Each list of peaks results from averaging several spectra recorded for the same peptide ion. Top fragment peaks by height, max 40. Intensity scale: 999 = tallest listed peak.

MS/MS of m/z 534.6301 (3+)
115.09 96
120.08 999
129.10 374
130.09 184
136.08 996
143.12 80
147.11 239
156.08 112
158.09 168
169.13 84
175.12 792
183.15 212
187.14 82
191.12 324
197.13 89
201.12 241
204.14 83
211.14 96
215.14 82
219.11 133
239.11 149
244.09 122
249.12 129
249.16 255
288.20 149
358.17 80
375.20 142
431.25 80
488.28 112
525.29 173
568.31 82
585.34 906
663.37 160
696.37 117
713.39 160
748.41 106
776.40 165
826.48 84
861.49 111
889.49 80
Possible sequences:
1. YLTRNQIQPIAER - 99%
Formula: C70H116N22O21
Theoretical neutral mass: 1600.8685 Da
Share of listed intensity explained: 58%
Backbone bonds with an ion: 7 of 12
From protein: Lactose operon repressor (lacI, P03023)
Location: 204-216
Residues whose order the peaks leave open: Y1-L2, T3-Q6, A11-E12
Ion assignments:
  136.08 immonium Y
  585.34 y5+
  175.12 y1+
  249.16 a2+
  183.15 PI-CO internal
  158.09 y1-NH3+
  776.40 b6+
  663.37 y11++
  713.39 y6+
  375.20 y3+
  696.37 y6-NH3+
  488.28 y4+
  861.49 a7+
  748.41 a6+
  211.14 PI internal
  197.13 LT-H2O internal
  826.48 y7+
  215.14 LT internal
  187.14 LT-CO internal
  568.31 y5-NH3+
  358.17 y3-NH3+
  889.49 b7+

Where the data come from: The sample was prepared from Escherichia coli. Which fragmentation method? HCD.